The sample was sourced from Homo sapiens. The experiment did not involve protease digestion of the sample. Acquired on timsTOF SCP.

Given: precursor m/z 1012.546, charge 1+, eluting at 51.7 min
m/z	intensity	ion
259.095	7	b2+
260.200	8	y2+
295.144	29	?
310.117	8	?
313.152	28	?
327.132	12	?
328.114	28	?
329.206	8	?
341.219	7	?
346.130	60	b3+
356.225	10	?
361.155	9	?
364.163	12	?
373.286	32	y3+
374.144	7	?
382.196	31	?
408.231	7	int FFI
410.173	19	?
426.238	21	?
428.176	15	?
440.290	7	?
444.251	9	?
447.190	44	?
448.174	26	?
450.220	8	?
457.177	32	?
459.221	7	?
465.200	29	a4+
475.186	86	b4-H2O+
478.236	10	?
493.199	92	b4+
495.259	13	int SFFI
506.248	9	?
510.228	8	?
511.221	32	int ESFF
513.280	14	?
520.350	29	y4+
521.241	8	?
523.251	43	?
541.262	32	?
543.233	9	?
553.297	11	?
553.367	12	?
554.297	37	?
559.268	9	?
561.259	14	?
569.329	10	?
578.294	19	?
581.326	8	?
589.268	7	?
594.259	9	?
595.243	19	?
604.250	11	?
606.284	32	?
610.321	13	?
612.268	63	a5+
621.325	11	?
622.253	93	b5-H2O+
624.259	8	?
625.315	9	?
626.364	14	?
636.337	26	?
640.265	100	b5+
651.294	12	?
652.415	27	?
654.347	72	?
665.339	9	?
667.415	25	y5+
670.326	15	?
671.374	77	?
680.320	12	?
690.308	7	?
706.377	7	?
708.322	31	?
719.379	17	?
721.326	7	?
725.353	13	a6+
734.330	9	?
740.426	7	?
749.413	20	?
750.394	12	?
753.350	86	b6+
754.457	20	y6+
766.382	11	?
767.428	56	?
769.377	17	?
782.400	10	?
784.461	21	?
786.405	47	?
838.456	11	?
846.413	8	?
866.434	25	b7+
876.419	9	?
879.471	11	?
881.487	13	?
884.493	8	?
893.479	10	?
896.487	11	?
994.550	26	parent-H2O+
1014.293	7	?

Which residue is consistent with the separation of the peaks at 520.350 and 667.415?
The difference is 147.065, which corresponds to phenylalanine (F), residue mass 147.068.

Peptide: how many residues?
8 residues.

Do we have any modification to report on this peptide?
No.

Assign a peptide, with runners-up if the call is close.
EESFFILK
Estimated probability: 0.99
Further peaks fit a co-eluting peptide: LIDPNTLQV, 1+, precursor 1012.57. Ions: b5+ 553.297, b6+ 654.347, y6+ 671.374, b7+ 767.428, y7+ 786.405